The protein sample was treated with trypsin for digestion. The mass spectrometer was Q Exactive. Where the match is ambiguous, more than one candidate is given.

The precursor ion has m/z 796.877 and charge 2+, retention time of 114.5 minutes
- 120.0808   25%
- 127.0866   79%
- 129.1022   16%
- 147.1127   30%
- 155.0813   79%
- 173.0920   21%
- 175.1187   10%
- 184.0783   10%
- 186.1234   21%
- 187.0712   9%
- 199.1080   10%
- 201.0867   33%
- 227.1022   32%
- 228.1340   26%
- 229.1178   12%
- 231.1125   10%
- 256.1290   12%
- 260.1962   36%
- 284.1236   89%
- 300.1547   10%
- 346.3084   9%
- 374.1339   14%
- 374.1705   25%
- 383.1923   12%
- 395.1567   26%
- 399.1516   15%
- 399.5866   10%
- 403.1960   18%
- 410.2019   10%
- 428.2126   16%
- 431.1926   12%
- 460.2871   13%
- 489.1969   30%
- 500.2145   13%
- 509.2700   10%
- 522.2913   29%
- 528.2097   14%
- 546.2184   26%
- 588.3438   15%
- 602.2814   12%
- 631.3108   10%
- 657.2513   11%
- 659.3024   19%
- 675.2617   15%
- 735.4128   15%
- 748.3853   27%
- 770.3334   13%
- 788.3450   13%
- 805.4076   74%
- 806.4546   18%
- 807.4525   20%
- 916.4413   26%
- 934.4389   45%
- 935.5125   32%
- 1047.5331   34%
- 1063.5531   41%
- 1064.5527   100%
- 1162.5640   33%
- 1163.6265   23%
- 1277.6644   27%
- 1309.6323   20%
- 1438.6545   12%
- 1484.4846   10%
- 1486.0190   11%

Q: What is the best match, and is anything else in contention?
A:
- GPEFDIEGPEFDIK (very high)

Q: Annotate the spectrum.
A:
| m/z | ion |
|---|---|
| 120.0808 | imm F |
| 127.0866 | a2 |
| 129.1022 | y1-H2O |
| 147.1127 | y1 |
| 155.0813 | b2 |
| 187.0712 | internal EG |
| 199.1080 | internal PE-CO |
| 227.1022 | internal PE |
| 229.1178 | internal DI |
| 256.1290 | a3 |
| 260.1962 | y2 |
| 284.1236 | b3 |
| 300.1547 | internal IEG |
| 374.1705 | internal PEF |
| 403.1960 | a4 |
| 431.1926 | b4 |
| 489.1969 | internal PEFD |
| 522.2913 | y4 |
| 528.2097 | b5-H2O |
| 546.2184 | b5 |
| 602.2814 | internal PEFDI |
| 631.3108 | a6 |
| 659.3024 | b6 |
| 748.3853 | y6 |
| 770.3334 | b7-H2O |
| 788.3450 | b7 |
| 805.4076 | y7 |
| 916.4413 | y8-H2O |
| 1047.5331 | y9 |
| 1162.5640 | y10 |
| 1309.6323 | y11 |
Probably mixed in: EAINVEQAFQTIAR/2 at m/z 795.42, with y1 175.1187, b2 201.0867, b4 428.2126, y4 460.2871, y5 588.3438, y6 735.4128, y7 806.4546, y9 1063.5531